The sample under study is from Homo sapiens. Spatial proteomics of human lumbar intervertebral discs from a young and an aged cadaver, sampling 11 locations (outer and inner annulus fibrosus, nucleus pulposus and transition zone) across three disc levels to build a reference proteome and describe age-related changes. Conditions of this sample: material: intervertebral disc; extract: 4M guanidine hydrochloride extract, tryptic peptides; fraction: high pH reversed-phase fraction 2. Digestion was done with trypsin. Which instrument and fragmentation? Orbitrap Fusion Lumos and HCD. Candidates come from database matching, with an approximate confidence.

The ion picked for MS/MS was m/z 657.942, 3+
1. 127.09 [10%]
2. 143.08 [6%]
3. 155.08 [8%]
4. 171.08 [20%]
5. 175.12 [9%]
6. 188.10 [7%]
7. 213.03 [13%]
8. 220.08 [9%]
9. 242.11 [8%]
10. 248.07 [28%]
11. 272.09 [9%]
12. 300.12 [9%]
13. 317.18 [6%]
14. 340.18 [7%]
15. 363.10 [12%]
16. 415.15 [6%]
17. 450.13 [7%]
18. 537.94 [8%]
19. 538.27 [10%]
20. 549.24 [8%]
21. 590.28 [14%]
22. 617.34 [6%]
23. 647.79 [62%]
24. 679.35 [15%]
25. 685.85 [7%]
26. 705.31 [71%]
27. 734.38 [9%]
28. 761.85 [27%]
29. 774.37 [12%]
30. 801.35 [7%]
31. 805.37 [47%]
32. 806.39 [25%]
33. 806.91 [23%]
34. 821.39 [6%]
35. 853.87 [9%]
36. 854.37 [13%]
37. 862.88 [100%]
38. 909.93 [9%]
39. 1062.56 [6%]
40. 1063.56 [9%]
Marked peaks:
- y1, 175.12
- y7, 734.38
- y10^2+, 590.28
- y11^2+, 647.79
- y12^2+, 705.31
- y13^2+, 761.85
- y14^2+, 805.37
- y15^2+, 862.88
- b2, 248.07
- b3, 363.10
- b4, 450.13
- y15-H2O^2+, 853.87
- y15-NH3^2+, 854.37
- a2, 220.08
Sequences that fit:
- SC(cam)DSLN(deam)N(deam)RC(cam)EGSSVQTR - high
Modified residues: carbamidomethylation on C2, deamidation on N6, deamidation on N7 and carbamidomethylation on C9 | Calculated mass: 1970.8058 Da | Intensity explained: 62% | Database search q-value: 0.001 | Species: Homo sapiens | Precursor neutral mass: 1970.804 Da | Order not fixed by the main ion series: S1-C2, R8-E10, G11-T16